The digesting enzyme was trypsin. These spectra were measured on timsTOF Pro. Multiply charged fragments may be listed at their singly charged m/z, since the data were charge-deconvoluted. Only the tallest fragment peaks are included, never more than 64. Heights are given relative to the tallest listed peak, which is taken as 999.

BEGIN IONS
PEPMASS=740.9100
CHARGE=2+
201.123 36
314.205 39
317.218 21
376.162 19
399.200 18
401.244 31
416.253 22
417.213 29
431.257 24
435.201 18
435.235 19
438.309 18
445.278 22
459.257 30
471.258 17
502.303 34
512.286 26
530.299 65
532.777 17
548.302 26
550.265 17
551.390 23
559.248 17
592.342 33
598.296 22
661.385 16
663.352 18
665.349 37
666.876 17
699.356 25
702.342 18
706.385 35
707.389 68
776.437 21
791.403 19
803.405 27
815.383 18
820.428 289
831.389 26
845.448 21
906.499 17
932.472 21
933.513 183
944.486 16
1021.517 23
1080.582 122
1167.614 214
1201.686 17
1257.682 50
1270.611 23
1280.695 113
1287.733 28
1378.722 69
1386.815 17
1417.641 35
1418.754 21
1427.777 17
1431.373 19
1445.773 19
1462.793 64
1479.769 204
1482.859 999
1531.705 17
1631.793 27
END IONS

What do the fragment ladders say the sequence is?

At charge 2+, a precursor m/z of 740.9100 gives a neutral mass of 1479.805 Da.

y series (read from the C-terminus; start 19.018, water plus a proton):
y(n) 317.218: +298.200 = residues not identified by this step
y(n) 445.278: +128.060 = Q
y(n) 592.342: +147.064 = F
y(n) 706.385: +114.043 = N
y(n) 820.428: +114.043 = N
y(n) 933.513: +113.085 = L/I
y(n) 1080.582: +147.069 = F
y(n) 1167.614: +87.032 = S
y(n) 1280.695: +113.081 = L/I
Last y ion to MH+: 200.12 = tentatively L/I + S, or T + V, order unknown

b ladder, starting at 1.007 for a proton, read from the N-terminus:
b2 201.123: +200.116 = tentatively L/I + S, or T + V, order unknown
b3 314.205: +113.082 = L/I
b4 401.244: +87.039 = S
b5 548.302: +147.058 = F
b6 661.385: +113.083 = L/I

Partial sequence: [200.116]LSFLNNFQ[298.200]. Mass does not tell L from I, so L stands for either.

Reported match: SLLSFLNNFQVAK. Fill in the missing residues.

200.116: SL, 200.116 by calculation
298.200: VAK, 298.200 by calculation
Peptide mass: 1479.809 Da (calculated).

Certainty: 0.99
Peak annotations: y3 (317.218) | y4 (445.278) | y5 (592.342) | y6 (706.385) | y7 (820.428) | y8 (933.513) | y9 (1080.582) | y10 (1167.614) | y11 (1280.695) | b2 (201.123) | b3 (314.205) | b4 (401.244) | b5 (548.302) | b6 (661.385) | y7-NH3 (803.405) | b5-H2O (530.299) | int NNF (376.162)